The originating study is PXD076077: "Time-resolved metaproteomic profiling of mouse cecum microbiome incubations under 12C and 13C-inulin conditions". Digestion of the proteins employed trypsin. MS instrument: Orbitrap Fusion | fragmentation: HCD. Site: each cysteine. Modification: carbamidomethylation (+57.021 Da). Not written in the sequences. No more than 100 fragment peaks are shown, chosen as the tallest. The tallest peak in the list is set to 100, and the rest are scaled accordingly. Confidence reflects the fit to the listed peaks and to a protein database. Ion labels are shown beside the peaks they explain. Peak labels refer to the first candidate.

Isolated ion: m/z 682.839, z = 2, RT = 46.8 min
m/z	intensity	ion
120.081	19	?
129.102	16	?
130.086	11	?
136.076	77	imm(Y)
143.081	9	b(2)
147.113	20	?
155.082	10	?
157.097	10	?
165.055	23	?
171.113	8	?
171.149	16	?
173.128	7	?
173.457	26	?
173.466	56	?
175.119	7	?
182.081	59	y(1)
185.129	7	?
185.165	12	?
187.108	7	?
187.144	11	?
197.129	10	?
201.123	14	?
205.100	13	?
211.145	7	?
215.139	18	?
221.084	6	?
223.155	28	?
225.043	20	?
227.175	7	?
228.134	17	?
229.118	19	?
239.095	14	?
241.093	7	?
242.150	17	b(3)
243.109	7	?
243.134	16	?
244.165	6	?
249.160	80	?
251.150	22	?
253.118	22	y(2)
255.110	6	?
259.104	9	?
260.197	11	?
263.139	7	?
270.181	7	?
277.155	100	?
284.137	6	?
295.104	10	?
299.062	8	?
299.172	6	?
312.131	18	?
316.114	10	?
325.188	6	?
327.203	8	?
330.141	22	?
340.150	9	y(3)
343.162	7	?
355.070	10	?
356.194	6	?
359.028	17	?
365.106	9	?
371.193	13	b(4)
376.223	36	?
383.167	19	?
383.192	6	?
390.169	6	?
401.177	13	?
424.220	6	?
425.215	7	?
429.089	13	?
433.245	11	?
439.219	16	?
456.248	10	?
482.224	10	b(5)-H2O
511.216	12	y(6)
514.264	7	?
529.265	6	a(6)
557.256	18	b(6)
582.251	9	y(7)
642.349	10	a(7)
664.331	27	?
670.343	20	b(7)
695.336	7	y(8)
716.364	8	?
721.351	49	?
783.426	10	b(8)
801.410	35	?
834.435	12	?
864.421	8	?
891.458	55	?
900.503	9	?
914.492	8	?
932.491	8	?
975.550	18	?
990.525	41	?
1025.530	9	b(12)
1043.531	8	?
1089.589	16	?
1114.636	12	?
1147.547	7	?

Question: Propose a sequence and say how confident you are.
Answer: AAVEEGIIAGGGSAY
Posterior probability: 0.99

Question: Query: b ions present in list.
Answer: b2, b3, b4, b6, b7, b8 and b12.

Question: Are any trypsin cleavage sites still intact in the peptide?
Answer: No, none.

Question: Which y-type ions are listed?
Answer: y1, y2, y3, y6, y7 and y8.

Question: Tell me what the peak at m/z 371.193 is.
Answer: The peak at m/z 371.193 comes from b(4), that is, the first 4 residues (AAVE), charge 1+.